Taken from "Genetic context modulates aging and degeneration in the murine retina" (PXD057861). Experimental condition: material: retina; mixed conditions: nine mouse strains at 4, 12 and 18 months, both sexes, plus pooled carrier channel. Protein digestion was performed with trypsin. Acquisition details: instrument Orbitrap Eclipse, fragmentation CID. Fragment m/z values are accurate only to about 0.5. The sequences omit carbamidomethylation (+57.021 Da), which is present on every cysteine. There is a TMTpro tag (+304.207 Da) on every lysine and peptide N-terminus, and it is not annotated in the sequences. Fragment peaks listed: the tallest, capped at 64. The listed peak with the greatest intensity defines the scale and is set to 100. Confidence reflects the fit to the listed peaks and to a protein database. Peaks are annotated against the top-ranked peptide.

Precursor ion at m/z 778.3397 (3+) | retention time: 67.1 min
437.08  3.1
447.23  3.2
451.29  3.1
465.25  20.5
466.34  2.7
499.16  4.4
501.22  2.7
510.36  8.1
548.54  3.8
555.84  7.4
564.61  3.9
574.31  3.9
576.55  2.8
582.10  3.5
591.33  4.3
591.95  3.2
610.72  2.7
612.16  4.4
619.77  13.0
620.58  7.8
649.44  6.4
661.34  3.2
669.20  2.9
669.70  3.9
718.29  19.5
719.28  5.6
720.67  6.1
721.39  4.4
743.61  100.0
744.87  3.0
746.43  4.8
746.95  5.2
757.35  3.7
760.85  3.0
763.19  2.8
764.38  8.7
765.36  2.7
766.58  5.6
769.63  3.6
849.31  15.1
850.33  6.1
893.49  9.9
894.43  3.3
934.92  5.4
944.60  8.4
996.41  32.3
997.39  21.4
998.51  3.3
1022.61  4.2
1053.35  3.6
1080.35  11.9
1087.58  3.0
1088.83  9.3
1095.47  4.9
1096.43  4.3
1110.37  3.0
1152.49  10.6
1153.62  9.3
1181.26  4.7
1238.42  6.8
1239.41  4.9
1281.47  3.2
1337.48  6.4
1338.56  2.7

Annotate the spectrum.
574.31  y4
661.34  y5
718.29  y6
849.31  y7
996.41  y8
1095.47  y9
1152.49  y10
934.92  y17(2+)
465.25  b1
649.44  b3
764.38  b4
893.49  b5
1053.35  b6
1110.37  b7
1238.42  b9
619.77  b9(2+)
1337.48  b10
1022.61  b16(2+)
1080.35  b17(2+)
466.34  b1 M+1
719.28  y6 M+1
765.36  b4 M+1
850.33  y7 M+1
894.43  b5 M+1
997.39  y8 M+1
1153.62  y10 M+1
1239.41  b9 M+1
1338.56  b10 M+1

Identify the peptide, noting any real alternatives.
CPSDECGAGVFMGSHFDR (0.99)

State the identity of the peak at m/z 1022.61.
m/z 1022.61 corresponds to b16(2+), i.e. the first 16 residues (CPSDECGAGVFMGSHF), charge 2+.

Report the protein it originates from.
Ubiquitin-ribosomal protein eS31 fusion protein (Rps27a, P62983), residues 121 to 138.

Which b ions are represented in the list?
b1, b3, b4, b5, b6, b7, b9, b10, b16 and b17.

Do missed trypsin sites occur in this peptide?
Missed sites: 0.